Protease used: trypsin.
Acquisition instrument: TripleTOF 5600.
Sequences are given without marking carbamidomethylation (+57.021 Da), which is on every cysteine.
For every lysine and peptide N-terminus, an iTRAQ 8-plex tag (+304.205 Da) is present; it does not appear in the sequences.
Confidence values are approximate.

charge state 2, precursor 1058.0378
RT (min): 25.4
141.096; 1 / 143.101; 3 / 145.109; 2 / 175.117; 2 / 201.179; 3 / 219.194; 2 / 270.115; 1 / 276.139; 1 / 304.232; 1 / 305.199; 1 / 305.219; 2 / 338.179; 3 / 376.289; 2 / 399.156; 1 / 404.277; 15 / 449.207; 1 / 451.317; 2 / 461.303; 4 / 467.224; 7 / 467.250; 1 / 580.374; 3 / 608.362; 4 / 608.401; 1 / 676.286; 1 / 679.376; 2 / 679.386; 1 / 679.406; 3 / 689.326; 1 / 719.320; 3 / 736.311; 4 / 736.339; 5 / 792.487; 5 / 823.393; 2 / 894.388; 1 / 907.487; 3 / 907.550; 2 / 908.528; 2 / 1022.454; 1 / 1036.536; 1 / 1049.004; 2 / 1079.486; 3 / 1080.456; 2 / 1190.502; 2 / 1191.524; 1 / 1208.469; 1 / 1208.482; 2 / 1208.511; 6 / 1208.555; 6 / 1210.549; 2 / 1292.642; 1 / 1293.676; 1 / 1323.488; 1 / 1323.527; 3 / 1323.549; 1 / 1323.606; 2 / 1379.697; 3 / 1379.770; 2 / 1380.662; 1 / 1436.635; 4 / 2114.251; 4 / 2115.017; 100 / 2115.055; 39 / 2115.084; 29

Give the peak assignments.
ion	m/z
y1	175.117
y2	338.179
a1	376.289
b1	404.277
y3-H2O	449.207
b2	461.303
y3	467.224
a3	580.374
b3	608.362
b4	679.406
y6	736.339
b5	792.487
y8	894.388
y9	1022.454
prec-H2O(2+)	1049.004
y10	1079.486
y11-H2O	1190.502
y11	1208.511
y12	1323.549
b11	1379.697
y13	1436.635
prec	2115.017

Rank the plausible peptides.
VGFALDEGQASPGDEYR
Posterior probability: 0.99

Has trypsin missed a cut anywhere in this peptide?
None present.

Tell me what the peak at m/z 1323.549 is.
m/z 1323.549 is labelled y12, which refers to the last 12 residues (DEGQASPGDEYR), charge 1+.

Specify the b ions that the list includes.
b1, b2, b3, b4, b5 and b11.